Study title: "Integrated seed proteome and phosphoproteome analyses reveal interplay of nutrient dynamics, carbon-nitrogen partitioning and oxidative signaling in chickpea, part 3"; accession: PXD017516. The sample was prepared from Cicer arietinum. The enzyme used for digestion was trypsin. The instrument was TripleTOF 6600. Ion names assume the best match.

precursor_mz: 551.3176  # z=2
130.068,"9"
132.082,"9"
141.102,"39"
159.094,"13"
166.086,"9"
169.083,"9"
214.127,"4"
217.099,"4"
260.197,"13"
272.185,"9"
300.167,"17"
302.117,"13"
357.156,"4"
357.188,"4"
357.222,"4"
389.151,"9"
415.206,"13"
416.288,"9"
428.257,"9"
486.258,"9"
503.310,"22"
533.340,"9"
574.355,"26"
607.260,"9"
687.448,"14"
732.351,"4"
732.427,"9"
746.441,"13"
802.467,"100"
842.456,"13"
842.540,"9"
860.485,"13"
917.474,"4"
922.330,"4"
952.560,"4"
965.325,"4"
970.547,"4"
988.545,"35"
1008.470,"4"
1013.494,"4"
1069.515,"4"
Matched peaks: y8 802.467 | y9 988.545 | y6 574.355 | y5 503.310 | b2 300.167 | y7 687.448 | Imm-W 159.094 | y2 260.197 | b3 415.206 | b8 842.456 | y4 416.288 | y9-NH3++ 486.258 | y9-H2O 970.547
Best match: IWDLASGVLK, probability 99%
Theoretical neutral mass: 1100.6230 Da
Explained intensity: 56%
Backbone bonds with an ion: 7 of 9
Taxon: Cicer arietinum
Neutral mass: 1100.621 Da